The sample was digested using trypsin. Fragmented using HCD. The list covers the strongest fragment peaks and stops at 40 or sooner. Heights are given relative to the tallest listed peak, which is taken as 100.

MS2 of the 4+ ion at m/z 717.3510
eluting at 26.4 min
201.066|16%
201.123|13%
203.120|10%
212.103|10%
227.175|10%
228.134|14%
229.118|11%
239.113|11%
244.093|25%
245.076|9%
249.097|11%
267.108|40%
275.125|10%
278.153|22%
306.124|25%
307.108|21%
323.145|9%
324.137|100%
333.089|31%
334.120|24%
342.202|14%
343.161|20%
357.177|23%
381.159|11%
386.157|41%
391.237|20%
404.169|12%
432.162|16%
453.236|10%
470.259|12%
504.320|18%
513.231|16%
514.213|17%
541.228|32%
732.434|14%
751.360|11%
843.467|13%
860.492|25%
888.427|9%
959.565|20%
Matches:
* HEHHPLHGQVMDEQTMVQDILLMK, 90%
Share of listed intensity explained: 51% | Backbone bonds with an ion: 11 of 23 | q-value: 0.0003 | Measured neutral mass: 2865.375 Da
Fragment matches:
ion	m/z
y2 +MK	278.153
y3 +L	391.237
y4 +L	504.320
y6 +DI	732.434
y7 +Q	860.492
y8 +V	959.565
b2 +HE	267.108
b3 +H	404.169
b4 +H	541.228
b6 +PL	751.360
b7 +H	888.427
y7-17	843.467
b2-18	249.097
b3-18	386.157
a2	239.113
a4	513.231
int HGQ	323.145
int DIL	342.202
int VQD	343.161
int QDI	357.177
int QDIL	470.259